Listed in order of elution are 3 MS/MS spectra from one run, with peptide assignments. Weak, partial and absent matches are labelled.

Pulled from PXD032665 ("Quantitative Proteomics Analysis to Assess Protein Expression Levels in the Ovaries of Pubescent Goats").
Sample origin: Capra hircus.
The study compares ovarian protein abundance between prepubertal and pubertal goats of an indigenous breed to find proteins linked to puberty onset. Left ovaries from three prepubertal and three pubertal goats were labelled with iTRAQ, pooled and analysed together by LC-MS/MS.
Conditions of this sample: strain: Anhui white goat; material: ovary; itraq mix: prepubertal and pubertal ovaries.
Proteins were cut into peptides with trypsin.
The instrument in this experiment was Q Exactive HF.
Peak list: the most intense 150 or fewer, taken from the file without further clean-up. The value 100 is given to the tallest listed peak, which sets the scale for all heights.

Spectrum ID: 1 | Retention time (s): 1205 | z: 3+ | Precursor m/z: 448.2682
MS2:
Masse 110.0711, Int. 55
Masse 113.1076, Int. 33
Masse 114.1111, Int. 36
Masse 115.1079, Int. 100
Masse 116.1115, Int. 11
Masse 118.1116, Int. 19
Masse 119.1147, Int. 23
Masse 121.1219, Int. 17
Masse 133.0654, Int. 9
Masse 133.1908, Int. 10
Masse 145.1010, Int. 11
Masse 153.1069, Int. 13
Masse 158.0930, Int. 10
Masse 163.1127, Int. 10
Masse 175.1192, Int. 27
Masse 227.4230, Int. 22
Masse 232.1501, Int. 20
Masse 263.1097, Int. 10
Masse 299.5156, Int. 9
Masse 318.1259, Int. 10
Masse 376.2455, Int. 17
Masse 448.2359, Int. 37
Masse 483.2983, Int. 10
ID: none found
Neutral mass: 1341.783 Da

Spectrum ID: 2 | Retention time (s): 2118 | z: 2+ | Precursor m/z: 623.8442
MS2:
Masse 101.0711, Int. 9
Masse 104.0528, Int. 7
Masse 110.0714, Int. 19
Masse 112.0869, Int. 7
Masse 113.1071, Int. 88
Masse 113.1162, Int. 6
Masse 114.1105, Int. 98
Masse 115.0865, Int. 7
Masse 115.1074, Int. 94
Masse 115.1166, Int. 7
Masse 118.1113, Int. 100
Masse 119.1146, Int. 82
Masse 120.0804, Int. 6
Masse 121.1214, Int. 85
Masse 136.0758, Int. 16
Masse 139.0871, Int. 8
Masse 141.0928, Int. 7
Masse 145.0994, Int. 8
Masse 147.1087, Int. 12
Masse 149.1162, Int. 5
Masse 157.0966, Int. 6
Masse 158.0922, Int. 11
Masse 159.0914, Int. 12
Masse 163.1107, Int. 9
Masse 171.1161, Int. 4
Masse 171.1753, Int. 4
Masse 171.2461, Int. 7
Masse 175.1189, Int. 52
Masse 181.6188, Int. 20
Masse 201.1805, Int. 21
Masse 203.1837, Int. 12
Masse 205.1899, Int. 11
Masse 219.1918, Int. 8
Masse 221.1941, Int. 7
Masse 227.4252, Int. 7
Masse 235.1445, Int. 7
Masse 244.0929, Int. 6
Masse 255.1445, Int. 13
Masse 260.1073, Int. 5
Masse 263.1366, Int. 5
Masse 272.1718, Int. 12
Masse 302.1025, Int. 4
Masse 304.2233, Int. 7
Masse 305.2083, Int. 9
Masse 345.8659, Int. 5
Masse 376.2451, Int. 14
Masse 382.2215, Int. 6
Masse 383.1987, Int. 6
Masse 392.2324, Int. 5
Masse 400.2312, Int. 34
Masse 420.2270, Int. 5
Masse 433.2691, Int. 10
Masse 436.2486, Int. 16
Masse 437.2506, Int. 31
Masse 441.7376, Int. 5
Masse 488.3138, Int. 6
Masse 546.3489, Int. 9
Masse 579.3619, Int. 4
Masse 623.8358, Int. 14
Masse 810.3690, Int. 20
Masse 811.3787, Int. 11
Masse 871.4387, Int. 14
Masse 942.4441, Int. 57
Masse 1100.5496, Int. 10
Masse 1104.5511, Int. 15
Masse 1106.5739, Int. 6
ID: [iTRAQ8plex]-AGLWDQPR
Estimated confidence: favoured
Neutral mass: 1245.674 Da
Explained peaks: 118.1113: reporter, 114.1105: reporter, 115.1074: reporter, 113.1071: reporter, 121.1214: reporter, 119.1146: reporter, 175.1189: y_1, 400.2312: y_3, 871.4387: y_7, 376.2451: b_1, 255.1445: y_2-NH3, 159.0914: W immonium, 272.1718: y_2, 158.0922: y_1-NH3, 433.2691: b_2, 546.3489: b_3, 101.0711: Q immonium, 112.0869: R-NH3 immonium, 115.1166: reporter, 113.1162: reporter, 383.1987: y_3-NH3

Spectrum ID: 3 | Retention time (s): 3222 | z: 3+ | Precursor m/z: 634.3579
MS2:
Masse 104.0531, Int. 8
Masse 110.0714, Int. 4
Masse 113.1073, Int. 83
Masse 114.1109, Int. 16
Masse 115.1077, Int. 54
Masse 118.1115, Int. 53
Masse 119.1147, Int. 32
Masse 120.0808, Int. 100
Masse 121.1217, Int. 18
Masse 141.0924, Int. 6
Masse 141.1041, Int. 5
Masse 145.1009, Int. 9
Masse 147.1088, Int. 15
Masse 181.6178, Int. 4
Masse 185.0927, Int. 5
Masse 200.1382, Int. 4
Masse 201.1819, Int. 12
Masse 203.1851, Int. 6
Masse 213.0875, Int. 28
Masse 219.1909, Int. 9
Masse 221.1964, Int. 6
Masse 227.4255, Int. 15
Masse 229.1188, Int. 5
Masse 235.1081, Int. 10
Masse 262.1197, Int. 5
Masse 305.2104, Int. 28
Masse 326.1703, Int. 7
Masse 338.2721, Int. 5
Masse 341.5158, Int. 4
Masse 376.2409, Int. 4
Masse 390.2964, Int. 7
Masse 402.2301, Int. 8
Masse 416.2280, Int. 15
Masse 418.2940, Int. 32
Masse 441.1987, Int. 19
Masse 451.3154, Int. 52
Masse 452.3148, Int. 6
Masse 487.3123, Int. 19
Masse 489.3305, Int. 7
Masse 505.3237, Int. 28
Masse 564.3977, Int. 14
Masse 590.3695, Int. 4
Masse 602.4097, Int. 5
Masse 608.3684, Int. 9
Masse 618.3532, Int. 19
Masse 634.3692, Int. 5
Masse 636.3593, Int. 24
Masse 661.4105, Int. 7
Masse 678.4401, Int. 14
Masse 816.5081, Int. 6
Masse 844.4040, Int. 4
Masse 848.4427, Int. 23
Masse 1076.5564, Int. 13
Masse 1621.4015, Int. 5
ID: unknown
Neutral mass: 1900.052 Da